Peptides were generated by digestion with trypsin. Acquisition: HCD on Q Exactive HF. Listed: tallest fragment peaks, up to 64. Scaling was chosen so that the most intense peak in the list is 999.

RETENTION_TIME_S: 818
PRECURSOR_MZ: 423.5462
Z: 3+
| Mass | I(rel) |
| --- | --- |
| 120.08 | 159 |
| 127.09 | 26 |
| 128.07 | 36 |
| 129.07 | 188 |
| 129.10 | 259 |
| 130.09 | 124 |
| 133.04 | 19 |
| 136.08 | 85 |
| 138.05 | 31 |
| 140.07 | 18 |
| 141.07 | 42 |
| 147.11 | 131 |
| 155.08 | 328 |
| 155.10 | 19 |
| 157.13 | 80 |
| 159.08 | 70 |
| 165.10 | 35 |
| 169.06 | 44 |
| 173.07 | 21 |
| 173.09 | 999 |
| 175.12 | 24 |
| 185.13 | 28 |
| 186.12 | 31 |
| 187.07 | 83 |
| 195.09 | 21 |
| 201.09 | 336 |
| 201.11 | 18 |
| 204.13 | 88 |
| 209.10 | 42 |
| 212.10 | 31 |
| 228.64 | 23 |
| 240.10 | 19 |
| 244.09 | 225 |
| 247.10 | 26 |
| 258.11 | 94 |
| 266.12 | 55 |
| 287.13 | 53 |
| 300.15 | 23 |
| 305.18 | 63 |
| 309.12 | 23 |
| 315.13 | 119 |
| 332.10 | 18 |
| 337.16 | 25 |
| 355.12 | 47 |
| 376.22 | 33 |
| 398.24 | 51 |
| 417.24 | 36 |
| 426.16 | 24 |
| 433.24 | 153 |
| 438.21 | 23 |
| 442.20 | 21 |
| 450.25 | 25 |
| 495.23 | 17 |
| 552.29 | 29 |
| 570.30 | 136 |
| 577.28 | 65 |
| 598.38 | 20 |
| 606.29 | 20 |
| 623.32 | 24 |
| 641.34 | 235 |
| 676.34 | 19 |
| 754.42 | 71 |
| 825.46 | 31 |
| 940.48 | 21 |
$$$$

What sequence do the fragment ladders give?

From precursor m/z 423.5462 and charge 3+, the neutral mass comes to 1267.617 Da.

Start at 19.018 (water plus a proton) and follow the y series from the C-terminus:
y1 147.11: +128.09 = K
y2 204.13: +57.02 = G
y3 305.18: +101.05 = T
y4 376.22: +71.04 = A
y5 433.24: +57.02 = G
y6 570.30: +137.06 = H
y7 641.34: +71.04 = A
y8 754.42: +113.08 = L/I
y9 825.46: +71.04 = A
y10 940.48: +115.02 = D
Subtracting the last y ion from MH+: 328.14 = an unread stretch

Series: b; read from: N-terminus; start: a proton (1.007):
b2 201.09: +200.08 = possibly A + E (order not shown)
b3 258.11: +57.02 = G

Across the two ladders, b 258.11 to the complement of y 940.48: 71.04 = A

Sequence with mass gaps: [gap 200.08]GADALAHGATGK. Read L as L or I.

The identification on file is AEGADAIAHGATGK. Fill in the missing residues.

AE accounts for the 200.08 gap (calc. 200.080).
The whole peptide comes to 1267.616 Da, against 1267.617 measured.

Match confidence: confident, 99%
Matched peaks: y_1 147.11, y_2 204.13, y_3 305.18, y_4 376.22, y_5 433.24, y_6 570.30, y_7 641.34, y_8 754.42, y_9 825.46, y_10 940.48, b_2 201.09, b_3 258.11, y_1-H2O 129.10, y_1-NH3 130.09, y_2-H2O 186.12, y_6-H2O 552.29, y_7-H2O 623.32, b_3-H2O 240.10, b_5-H2O 426.16, a_2 173.09, internal GA 129.07, internal TG-H2O 141.07, internal AI-CO 157.13, internal TG 159.08, internal EG-H2O 169.06, internal AI 185.13, internal EG 187.07, internal HG 195.09, internal AH 209.10, internal GAD 244.09, internal AHG 266.12, internal GATG 287.13, internal DAI 300.15, internal GADA 315.13, internal AHGA 337.16